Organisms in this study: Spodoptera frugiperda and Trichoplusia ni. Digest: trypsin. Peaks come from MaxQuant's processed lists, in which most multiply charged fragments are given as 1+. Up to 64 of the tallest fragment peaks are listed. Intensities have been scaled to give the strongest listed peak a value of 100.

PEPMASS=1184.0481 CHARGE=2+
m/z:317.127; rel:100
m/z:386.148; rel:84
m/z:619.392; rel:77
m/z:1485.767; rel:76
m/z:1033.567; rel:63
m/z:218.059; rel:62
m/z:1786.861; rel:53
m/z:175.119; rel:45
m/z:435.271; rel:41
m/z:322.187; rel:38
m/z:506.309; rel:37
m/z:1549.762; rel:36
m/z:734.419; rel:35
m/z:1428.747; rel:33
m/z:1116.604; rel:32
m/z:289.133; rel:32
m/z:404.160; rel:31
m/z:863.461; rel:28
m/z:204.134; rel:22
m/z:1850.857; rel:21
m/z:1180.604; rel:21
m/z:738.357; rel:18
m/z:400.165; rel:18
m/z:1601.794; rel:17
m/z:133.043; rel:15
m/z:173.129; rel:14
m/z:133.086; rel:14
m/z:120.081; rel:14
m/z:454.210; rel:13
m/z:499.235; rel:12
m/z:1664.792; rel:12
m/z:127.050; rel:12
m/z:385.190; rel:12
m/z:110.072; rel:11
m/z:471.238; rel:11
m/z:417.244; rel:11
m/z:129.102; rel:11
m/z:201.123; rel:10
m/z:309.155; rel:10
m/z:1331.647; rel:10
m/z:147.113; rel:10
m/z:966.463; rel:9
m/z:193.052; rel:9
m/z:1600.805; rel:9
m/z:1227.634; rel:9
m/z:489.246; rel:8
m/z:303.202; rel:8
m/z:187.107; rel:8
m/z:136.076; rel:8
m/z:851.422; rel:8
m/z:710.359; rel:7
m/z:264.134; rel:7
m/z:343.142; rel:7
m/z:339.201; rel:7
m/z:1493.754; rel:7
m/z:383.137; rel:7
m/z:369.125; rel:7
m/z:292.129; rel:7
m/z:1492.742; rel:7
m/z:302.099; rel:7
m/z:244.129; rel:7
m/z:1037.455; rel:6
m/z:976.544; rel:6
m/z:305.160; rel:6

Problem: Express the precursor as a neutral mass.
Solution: The m/z less the proton mass (1.00728), all multiplied by 2, is 2366.082 Da.

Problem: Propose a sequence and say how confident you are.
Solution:
1. C[+57.0215]GVSIGEDGPSQM[+15.9949]GLEDLALFR 99%

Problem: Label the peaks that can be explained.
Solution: 175.119 [y1 +R]; 322.187 [y2 +F]; 435.271 [y3 +L]; 506.309 [y4 +A]; 619.392 [y5 +L]; 734.419 [y6 +D]; 863.461 [y7 +E]; 976.544 [y8 +L]; 1033.567 [y9 +G]; 1180.604 [y10 +M[+15.9949]]; 1492.742 [y13 +PSQ]; 1549.762 [y14 +G]; 1664.792 [y15 +D]; 1850.857 [y17 +GE]; 218.059 [b2 +C[+57.0215]G]; 317.127 [b3 +V]; 404.160 [b4 +S]; 305.160 [y2-NH3]; 1116.604 [y10-CH4SO]; 1428.747 [y13-CH4SO]; 738.357 [y13-NH3^2+]; 1485.767 [y14-CH4SO]; 1600.805 [y15-CH4SO]; 1786.861 [y17-CH4SO]; 386.148 [b4-H2O]; 499.235 [b5-H2O]; 133.043 [a1]; 289.133 [a3]; 173.129 [SI-CO internal]; 187.107 [VS internal]; 201.123 [SI internal]; 244.129 [GVS internal]; 302.099 [GED internal]; 120.081 [imm(F)]; 1493.754 [y13 isotope]

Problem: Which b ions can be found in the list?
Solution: b2, b3 and b4.

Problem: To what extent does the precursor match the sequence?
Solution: The calculated m/z is 1184.0514, so the error is -2.8 ppm.

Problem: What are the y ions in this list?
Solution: y1, y2, y3, y4, y5, y6, y7, y8, y9, y10, y13, y14, y15 and y17.

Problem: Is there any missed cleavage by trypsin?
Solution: No missed cleavages.